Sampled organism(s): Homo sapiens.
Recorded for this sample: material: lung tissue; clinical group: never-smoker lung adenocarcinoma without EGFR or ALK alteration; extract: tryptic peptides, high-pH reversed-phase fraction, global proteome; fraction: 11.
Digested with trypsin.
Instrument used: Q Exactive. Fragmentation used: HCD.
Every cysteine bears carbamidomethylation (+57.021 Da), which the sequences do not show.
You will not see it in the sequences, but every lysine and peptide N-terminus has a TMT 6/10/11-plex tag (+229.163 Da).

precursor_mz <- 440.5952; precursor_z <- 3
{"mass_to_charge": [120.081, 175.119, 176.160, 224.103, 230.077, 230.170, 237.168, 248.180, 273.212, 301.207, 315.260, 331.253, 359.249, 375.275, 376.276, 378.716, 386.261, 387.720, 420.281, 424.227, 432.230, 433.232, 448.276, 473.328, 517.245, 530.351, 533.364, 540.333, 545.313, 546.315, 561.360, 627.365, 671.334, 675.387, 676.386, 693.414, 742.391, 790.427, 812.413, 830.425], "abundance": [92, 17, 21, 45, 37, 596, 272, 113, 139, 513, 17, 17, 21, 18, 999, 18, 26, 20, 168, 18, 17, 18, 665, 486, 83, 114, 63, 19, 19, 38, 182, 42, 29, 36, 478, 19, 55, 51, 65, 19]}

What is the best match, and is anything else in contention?
AFLDNGPK
Assignment confidence: 0.99

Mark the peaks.
120.08 immonium F, 230.08 internal DN, 230.17 intact tag, 237.17 y2^2, 273.21 a1, 301.21 b1, 359.25 y1-17, 376.28 y1, 420.28 a2, 448.28 b2, 473.33 y2, 530.35 y3, 533.36 a3, 561.36 b3, 627.37 y4-17, 676.39 b4, 742.39 y5-17, 790.43 b5, 830.43 b6-17

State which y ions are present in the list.
y1, y2 and y3.

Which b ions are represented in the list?
b1, b2, b3, b4 and b5.

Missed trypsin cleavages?
Missed cleavages: none.